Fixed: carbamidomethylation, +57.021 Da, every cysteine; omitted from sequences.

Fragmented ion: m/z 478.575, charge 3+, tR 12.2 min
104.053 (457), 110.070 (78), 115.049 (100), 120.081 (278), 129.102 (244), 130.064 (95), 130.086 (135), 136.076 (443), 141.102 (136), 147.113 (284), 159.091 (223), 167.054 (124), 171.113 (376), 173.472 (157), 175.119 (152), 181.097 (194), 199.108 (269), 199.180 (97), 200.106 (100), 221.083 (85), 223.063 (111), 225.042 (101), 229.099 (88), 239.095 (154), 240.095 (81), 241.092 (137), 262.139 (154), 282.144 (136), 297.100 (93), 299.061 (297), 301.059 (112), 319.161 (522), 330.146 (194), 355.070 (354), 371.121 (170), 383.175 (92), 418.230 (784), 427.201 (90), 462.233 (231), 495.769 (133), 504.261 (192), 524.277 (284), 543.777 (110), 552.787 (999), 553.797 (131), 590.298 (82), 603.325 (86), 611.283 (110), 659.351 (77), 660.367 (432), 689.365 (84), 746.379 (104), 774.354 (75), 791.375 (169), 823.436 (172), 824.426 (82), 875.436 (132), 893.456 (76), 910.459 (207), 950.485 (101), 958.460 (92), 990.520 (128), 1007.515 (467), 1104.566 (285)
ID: MPTPPSYK[GG]VGDK, very high
Modified residues: a diglycine remnant of ubiquitin on K8
Elemental formula: C63H100N16O20S
Calculated monoisotopic mass: 1432.7021 Da
Explained intensity: 60%
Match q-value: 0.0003
Taxon: Mus musculus
Neutral mass: 1432.703 Da
Fragment ions:
104.05 M immonium
129.10 y1-H2O
130.09 y1-NH3
136.08 Y immonium
147.11 y1
171.11 int(PT-CO)
181.10 int(PT-H2O)
199.11 int(PT)
229.10 b2
262.14 y2
282.14 int(PPS)
319.16 y3
330.15 b3
418.23 y4
427.20 b4
504.26 y8++
543.78 y9-H2O++
552.79 y9++
611.28 b6
660.37 y5
689.37 int(PSYK[GG]V)
746.38 int(PSYK[GG]VG)
774.35 b7
823.44 y6
910.46 y7
1007.52 y8
1104.57 y9

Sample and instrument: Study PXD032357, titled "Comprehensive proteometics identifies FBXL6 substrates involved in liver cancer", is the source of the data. The biological material was derived from Mus musculus. Experimental condition: material: liver tissue; health: hepatocellular carcinoma. For digestion, trypsin was used. Peptides were fragmented with HCD and the spectra were recorded on Orbitrap Fusion.